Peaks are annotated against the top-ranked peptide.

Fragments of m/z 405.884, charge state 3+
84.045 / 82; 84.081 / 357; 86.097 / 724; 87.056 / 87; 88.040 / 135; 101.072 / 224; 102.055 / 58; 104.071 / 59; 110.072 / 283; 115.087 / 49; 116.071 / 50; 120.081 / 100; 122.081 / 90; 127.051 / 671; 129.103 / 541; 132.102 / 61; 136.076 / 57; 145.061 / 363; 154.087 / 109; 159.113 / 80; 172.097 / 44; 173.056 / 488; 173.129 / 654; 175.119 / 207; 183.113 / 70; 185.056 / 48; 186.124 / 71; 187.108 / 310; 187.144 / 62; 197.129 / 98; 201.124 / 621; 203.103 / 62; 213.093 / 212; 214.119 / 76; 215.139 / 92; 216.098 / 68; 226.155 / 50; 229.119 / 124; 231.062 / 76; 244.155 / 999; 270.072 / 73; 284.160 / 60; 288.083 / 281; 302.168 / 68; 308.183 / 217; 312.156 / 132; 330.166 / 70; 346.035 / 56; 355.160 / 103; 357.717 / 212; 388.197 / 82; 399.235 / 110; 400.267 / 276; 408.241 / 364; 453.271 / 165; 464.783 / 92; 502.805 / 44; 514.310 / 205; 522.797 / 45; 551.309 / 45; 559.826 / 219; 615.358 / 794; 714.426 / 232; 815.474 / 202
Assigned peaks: y1 175.119 | y3 400.267 | y4 514.310 | y5 615.358 | y5++ 308.183 | y6 714.426 | y6++ 357.717 | y7 815.474 | y7++ 408.241 | y8++ 464.783 | b2 173.056 | b3 288.083 | y7-H2O++ 399.235 | b3-H2O 270.072 | a2 145.061 | internal-DLT-H2O 312.156 | internal-DLT 330.166 | imm K-NH3 84.081 | imm L/I 86.097 | imm N 87.056 | imm D 88.040
Candidate: GDDLTVTNPKR - firm, 99%
Modified residues: none; Theoretical neutral mass: 1214.6255 Da; Neutral mass: 1214.630 Da; Order not fixed by the main ion series: G1-D2, P9-K10

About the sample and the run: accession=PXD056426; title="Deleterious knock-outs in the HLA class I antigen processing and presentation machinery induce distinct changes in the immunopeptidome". Species sampled: Homo sapiens. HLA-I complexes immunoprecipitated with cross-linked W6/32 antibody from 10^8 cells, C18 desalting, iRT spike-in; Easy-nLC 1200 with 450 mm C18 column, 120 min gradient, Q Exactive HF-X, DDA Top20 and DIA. Recorded for this sample: strain: HAP1; material: cultured cells; extract: HLA class I immunopeptides (W6/32 immunoprecipitation). Prep note: protease digestion skipped. Frag. method: HCD.